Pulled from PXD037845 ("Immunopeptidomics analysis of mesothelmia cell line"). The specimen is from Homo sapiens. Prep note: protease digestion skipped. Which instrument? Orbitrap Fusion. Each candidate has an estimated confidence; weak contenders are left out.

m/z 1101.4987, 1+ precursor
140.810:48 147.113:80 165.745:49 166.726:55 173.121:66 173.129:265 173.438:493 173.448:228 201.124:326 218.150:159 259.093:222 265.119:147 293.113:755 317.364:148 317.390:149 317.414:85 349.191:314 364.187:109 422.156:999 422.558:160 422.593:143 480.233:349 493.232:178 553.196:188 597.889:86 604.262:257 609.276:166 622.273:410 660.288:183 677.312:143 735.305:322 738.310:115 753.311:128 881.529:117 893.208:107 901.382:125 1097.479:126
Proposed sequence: TVYEEMMAK - 99%
Modified residues: none; Molecular formula: C47H76N10O16S2; Theoretical neutral mass: 1100.4882 Da; Error: +2.9 ppm; Share of listed intensity explained: 70%; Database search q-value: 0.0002; Neutral mass: 1100.491 Da; Order not shown by the fragments: T1-V2
Explained peaks: 147.113: y1, 173.129: a2, 201.124: b2, 218.150: y2, 259.093: internal-EE, 265.119: internal-YE-CO, 293.113: internal-YE, 349.191: y3, 364.187: b3, 422.156: internal-YEE, 480.233: y4, 493.232: b4, 553.196: internal-YEEM, 604.262: b5-H2O, 609.276: y5, 622.273: b5, 735.305: b6-H2O, 738.310: y6, 753.311: b6, 901.382: y7